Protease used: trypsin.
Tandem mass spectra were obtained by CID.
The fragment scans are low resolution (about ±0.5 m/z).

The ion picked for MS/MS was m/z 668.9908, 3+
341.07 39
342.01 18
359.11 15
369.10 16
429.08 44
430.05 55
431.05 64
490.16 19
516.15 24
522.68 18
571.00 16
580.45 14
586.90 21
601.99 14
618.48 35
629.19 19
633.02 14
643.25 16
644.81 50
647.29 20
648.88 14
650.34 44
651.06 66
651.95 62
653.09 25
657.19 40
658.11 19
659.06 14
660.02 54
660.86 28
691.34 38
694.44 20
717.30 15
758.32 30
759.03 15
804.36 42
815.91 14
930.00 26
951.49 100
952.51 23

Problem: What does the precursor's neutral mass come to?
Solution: Result 2003.951 Da; calc: (m/z − 1.00728) × 3.

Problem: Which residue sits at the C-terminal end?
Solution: The residue is lysine (K).

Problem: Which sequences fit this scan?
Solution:
1) RGMSQLELEDEVQDDLK (prob. 0.98)

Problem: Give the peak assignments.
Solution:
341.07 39 n/a
342.01 18 n/a
359.11 15 n/a
369.10 16 n/a
429.08 44 n/a
430.05 55 n/a
431.05 64 n/a
490.16 19 y4
516.15 24 n/a
522.68 18 b9^2
571.00 16 n/a
580.45 14 b10^2
586.90 21 n/a
601.99 14 n/a
618.48 35 y5
629.19 19 n/a
633.02 14 n/a
643.25 16 n/a
644.81 50 b11^2
647.29 20 n/a
648.88 14 n/a
650.34 44 n/a
651.06 66 n/a
651.95 62 n/a
653.09 25 n/a
657.19 40 n/a
658.11 19 n/a
659.06 14 n/a
660.02 54 n/a
660.86 28 n/a
691.34 38 n/a
694.44 20 b12^2
717.30 15 y6
758.32 30 b13^2
759.03 15 n/a
804.36 42 n/a
815.91 14 b14^2
930.00 26 b16^2
951.49 100 n/a
952.51 23 n/a

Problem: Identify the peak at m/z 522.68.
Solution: Ion b9^2 is the peak at m/z 522.68: the first 9 residues (RGMSQLELE), charge 2+.

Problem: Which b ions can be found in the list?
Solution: b9, b10, b11, b12, b13, b14 and b16.